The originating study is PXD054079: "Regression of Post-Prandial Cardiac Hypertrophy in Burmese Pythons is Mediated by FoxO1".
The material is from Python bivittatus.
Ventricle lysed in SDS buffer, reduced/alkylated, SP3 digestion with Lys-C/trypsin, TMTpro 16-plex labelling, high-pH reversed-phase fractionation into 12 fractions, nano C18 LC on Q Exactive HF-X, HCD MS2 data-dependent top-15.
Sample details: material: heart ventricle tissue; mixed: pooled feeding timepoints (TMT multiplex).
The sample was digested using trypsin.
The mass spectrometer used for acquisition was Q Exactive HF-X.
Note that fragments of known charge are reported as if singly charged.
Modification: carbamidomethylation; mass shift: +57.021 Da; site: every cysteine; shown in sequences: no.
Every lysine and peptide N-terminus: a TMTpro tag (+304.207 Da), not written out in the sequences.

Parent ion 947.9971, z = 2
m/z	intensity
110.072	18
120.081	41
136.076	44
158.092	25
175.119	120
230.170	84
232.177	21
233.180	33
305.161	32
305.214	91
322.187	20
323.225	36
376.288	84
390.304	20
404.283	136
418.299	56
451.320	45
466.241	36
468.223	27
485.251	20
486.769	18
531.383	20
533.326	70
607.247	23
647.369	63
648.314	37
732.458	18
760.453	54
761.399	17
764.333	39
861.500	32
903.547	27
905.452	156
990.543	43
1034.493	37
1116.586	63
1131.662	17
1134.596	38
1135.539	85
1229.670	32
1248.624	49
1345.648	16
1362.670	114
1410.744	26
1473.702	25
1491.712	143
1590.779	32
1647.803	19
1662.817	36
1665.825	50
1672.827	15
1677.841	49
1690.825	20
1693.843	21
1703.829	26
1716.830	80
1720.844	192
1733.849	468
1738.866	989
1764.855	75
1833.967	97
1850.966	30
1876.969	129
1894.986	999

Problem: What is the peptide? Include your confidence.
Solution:
1. VENLTEGSIYYFR	0.99

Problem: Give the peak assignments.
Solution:
* 120.081 = Imm-F
* 136.076 = Imm-Y
* 158.092 = y1-NH3
* 175.119 = y1
* 305.161 = y2-NH3
* 305.214 = whole tag
* 322.187 = y2
* 376.288 = a1
* 404.283 = b1
* 468.223 = y3-NH3
* 485.251 = y3
* 533.326 = b2
* 647.369 = b3
* 648.314 = y4
* 732.458 = a4
* 760.453 = b4
* 761.399 = y5
* 861.500 = b5
* 905.452 = y7
* 990.543 = b6
* 1034.493 = y8
* 1116.586 = b8-H2O
* 1134.596 = b8
* 1135.539 = y9
* 1229.670 = b9-H2O
* 1248.624 = y10
* 1345.648 = y11-NH3
* 1362.670 = y11
* 1410.744 = b10
* 1473.702 = y12-H2O
* 1491.712 = y12
* 1894.986 = precursor

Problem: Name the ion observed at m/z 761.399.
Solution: Identity of m/z 761.399: y5 - the last 5 residues (IYYFR), charge 1+.

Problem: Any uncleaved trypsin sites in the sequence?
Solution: None.

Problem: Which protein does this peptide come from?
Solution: Titin (TTN, A0A9F5I8Y1), residues 23469 to 23481.